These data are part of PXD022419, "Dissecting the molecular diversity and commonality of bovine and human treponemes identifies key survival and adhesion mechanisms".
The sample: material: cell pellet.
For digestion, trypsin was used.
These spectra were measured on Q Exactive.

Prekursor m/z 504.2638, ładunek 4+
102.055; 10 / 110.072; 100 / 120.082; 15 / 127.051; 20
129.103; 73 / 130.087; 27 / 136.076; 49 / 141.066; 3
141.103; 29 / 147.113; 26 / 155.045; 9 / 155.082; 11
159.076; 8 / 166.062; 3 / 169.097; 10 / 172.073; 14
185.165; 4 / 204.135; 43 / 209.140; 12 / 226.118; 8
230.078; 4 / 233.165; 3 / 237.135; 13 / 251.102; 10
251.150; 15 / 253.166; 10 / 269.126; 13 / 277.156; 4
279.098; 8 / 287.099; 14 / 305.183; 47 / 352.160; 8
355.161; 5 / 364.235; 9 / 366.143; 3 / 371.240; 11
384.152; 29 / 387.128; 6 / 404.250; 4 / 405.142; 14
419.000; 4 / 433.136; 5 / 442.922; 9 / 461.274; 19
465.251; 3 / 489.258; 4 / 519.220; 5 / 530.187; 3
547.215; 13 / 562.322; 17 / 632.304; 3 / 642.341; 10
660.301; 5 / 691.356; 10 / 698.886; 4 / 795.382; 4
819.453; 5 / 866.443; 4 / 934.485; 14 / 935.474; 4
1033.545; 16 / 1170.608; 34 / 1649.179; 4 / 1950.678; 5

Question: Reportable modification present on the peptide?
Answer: No.

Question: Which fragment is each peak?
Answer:
| m/z | ion |
|---|---|
| 147.113 | y1+ +K |
| 204.135 | y2+ +G |
| 305.183 | y3+ +T |
| 404.250 | y4+ +V |
| 461.274 | y5+ +G |
| 562.322 | y6+ +T |
| 691.356 | y7+ +E |
| 819.453 | y8+ +K |
| 934.485 | y9+ +D |
| 1033.545 | y10+ +V |
| 1170.608 | y11+ +H |
| 642.341 | y12++ +L |
| 698.886 | y13++ +L |
| 169.097 | b2+ +AP |
| 226.118 | b3+ +G |
| 129.103 | y1-H2O+ |
| 130.087 | y1-NH3+ |
| 141.103 | a2+ |
| 141.066 | TG-H2O internal |
| 155.082 | PG internal |
| 159.076 | TG internal |
| 172.073 | GN internal |
| 209.140 | HV-CO internal |
| 230.078 | ND internal |
| 237.135 | HV internal |
| 251.102 | DY-CO internal |
| 251.150 | LH internal |
| 269.126 | PGN internal |
| 277.156 | YL internal |
| 279.098 | DY internal |
| 287.099 | GND internal |
| 352.160 | HVD internal |
| 364.235 | LLH internal |
| 384.152 | PGND internal |
| 547.215 | PGNDY internal |
| 660.301 | PGNDYL internal |
| 102.055 | imm. E |
| 110.072 | imm. H |
| 136.076 | imm. Y |

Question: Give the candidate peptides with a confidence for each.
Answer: APGNDYLLHVDKETGVTGK
Estimated probability: 99%

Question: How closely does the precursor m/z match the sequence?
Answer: Error in ppm: +4.6 (calculated m/z 504.2615).

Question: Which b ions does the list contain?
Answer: b2 and b3.

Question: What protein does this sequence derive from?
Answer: 34 kDa membrane antigen (tpd, A0A0B7H054, Treponema phagedenis), residues 170 to 188.